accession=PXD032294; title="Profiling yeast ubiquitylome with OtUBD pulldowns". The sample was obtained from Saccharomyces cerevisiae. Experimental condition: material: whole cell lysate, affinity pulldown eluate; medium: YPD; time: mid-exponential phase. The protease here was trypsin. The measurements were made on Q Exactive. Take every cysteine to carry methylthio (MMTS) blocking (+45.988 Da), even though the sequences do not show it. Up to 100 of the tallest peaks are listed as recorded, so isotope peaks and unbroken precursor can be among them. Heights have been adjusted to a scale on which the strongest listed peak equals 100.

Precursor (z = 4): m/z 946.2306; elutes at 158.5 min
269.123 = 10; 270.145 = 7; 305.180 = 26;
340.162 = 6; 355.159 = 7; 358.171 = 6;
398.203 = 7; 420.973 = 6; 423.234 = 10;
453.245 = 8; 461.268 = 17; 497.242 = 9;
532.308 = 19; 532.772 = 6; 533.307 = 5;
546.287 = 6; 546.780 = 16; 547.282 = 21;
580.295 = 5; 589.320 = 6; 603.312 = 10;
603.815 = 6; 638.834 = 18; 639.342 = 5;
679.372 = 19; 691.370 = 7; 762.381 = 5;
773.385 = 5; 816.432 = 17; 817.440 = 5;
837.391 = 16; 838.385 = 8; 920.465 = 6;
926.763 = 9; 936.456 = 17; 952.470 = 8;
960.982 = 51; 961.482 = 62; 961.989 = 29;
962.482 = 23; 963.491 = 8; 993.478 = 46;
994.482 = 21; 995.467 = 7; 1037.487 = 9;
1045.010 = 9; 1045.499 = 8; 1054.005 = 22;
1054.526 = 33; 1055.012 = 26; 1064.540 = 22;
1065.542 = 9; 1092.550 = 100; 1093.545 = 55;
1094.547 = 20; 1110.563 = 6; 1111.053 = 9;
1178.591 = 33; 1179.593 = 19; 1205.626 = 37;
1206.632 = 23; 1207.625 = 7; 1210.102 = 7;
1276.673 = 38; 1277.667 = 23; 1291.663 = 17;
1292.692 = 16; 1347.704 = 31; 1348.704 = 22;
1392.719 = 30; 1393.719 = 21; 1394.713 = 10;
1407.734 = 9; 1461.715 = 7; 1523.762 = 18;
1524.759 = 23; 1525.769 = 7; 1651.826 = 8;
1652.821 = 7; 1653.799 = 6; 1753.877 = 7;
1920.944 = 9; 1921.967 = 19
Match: SVVHPGEMVGVLAAQSIGEPATQMTLNTFHFAGVASK (secure, 99%)
Modifications: none
Elemental formula: C167H265N45O51S2
Calculated monoisotopic mass: 3780.8968 Da
Bonds covered: 22 of 36
From protein: DNA-directed RNA polymerase II subunit RPB1 (RPO21, P04050)
Residues: 1056-1092
Neutral mass: 3780.893 Da
Annotation:
  270.145 int PAT
  305.180 y3
  355.159 int GEPA
  358.171 int AAQS
  398.203 int PATQ
  423.234 b4
  461.268 y5
  497.242 b10(2+)
  532.308 y6
  532.772 y10(2+)
  533.307 y6+i
  546.780 b11(2+)
  547.282 b11(2+)+i
  603.312 b12(2+)
  603.815 b12(2+)+i
  638.834 b13(2+)
  679.372 y7
  762.381 y14(2+)
  773.385 b16-NH3(2+)
  816.432 y8
  817.440 y8+i
  837.391 b8
  936.456 b9
  952.470 y18-NH3(2+)
  960.982 y18(2+)
  961.482 y18(2+)+i
  961.989 y18(2+)+2i
  962.482 y18(2+)+3i
  993.478 b10
  994.482 b10+i
  1045.010 y20-H2O(2+)
  1045.499 y20-NH3(2+)
  1054.005 y20(2+)
  1064.540 y10
  1065.542 y10+i
  1092.550 b11
  1093.545 b11+i
  1094.547 b11+2i
  1110.563 y21(2+)
  1178.591 y11
  1179.593 y11+i
  1205.626 b12
  1206.632 b12+i
  1207.625 b12+2i
  1276.673 b13
  1277.667 b13+i
  1291.663 y12
  1347.704 b14
  1348.704 b14+i
  1392.719 y13
  1393.719 y13+i
  1394.713 y13+2i
  1523.762 y14
  1524.759 y14+i
  1525.769 y14+2i
  1651.826 y15
  1652.821 y15+i
  1920.944 y18